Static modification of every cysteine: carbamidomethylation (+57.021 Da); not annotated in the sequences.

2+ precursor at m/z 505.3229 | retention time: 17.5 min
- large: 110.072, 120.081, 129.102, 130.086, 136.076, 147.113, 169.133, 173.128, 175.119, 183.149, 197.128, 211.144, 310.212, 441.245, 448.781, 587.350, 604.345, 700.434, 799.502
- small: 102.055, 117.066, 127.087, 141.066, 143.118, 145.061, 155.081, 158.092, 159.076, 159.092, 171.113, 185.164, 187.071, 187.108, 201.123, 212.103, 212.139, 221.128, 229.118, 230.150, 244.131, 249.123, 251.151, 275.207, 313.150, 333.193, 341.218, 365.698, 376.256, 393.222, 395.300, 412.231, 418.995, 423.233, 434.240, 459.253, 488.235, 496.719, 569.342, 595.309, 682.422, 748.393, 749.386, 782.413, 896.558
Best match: IPVIPNTKK (prob. 99%)
Mods: none | Molecular formula: C47H84N12O12 | Mass error: -1.9 ppm | Backbone bonds with an ion: 7 of 8 | Observed mass: 1008.631 Da | Stretches of unproven order: P5-N6
Peak annotations:
197.128  int. PV
587.350  y5
448.781  y8++
169.133  int. PV-CO
700.434  y6
129.102  y1-H2O
310.212  b3
147.113  y1
211.144  b2
799.502  y7
183.149  a2
130.086  y1-NH3
441.245  int. PNTK
313.150  int. PNT
896.558  y8
212.103  int. PN
230.150  int. TK
569.342  y5-H2O
275.207  y2
212.139  int. TK-H2O
376.256  y3
682.422  y6-H2O

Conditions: Species of origin: Salmo salar. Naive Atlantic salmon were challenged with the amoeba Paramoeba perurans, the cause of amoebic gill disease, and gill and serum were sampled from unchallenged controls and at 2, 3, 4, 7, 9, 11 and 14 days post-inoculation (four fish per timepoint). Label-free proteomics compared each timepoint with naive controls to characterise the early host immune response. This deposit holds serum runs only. The sample: material: blood serum. Proteins were digested with trypsin. Acquisition: HCD on Q Exactive.